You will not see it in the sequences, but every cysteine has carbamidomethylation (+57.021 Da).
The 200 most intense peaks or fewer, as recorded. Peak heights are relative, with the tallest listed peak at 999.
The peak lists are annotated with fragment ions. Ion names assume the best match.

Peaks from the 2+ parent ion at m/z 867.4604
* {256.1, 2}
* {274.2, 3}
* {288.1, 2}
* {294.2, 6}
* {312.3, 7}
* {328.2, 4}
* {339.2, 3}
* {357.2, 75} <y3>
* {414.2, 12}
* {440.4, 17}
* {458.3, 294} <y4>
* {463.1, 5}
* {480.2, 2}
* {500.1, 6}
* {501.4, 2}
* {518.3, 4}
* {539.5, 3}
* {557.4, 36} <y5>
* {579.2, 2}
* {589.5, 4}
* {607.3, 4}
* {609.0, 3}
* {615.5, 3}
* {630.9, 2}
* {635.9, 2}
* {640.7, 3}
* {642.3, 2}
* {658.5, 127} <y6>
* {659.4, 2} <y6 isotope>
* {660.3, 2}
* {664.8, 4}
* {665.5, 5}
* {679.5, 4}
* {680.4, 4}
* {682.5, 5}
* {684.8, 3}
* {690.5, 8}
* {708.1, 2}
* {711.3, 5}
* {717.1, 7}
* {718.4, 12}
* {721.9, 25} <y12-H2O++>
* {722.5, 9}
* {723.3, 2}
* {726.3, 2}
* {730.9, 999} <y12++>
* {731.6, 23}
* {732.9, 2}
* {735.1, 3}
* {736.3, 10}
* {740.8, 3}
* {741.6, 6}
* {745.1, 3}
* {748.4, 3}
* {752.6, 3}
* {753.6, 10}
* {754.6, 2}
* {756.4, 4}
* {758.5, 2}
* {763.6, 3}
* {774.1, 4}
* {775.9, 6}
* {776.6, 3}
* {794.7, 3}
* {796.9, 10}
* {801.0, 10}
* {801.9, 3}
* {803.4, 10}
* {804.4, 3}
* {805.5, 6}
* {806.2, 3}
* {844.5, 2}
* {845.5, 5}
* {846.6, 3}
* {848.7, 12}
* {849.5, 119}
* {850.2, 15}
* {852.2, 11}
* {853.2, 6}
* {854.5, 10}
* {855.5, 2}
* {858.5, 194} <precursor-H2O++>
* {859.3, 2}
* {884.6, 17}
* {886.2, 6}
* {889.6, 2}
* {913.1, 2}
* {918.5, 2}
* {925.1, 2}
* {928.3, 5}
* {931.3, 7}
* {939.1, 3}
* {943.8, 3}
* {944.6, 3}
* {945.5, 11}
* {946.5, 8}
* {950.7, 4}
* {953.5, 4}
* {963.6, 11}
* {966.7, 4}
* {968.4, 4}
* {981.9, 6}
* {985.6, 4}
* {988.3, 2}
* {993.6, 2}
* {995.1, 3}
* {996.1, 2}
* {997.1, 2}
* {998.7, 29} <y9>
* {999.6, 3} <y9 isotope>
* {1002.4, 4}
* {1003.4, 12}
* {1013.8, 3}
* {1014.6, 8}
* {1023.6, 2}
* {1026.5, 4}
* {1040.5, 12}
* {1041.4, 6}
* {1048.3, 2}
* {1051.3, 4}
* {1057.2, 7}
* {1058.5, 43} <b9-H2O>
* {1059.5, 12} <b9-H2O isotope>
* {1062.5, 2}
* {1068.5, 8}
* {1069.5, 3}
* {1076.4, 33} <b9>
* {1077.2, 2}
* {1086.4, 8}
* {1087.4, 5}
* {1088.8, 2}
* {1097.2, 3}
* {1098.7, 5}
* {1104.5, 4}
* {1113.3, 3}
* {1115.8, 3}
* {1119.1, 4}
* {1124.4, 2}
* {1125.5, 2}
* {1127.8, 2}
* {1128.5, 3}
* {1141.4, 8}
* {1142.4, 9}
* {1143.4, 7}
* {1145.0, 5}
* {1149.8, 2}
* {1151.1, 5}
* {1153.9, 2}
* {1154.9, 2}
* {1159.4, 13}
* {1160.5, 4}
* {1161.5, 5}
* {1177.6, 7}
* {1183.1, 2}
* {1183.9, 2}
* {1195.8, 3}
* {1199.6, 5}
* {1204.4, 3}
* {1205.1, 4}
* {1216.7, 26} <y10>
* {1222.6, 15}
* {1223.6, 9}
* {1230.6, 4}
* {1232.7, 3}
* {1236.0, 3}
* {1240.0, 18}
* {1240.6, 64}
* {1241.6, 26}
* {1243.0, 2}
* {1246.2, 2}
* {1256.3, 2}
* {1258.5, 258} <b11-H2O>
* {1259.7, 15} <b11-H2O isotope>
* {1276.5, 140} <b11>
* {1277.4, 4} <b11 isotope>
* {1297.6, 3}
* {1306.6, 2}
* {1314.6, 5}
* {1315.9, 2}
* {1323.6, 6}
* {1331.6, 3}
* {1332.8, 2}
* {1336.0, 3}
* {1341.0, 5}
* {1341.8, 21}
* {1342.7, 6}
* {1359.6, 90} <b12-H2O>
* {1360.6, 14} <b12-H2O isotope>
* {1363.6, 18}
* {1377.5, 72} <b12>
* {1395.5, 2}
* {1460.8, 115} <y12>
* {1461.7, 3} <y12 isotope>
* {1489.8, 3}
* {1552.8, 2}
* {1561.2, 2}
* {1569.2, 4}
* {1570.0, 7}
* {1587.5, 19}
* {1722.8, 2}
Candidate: DGTPFW(+31.99)NLLTVTPIK (confidence 0.90)
Calculated monoisotopic mass: 1732.9036 Da
Error: +1.5 ppm
Share of listed intensity explained: 70%
Backbone bonds with an ion: 7 of 14
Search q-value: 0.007

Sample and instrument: Sample source (organism): Arabidopsis thaliana. Experimental condition: material: recombinant phototropin2 protein. Proteolysis was carried out with trypsin. Instrument: LTQ Orbitrap; fragmentation: CID. Fragments were measured at unit resolution, so match them within 0.5 m/z.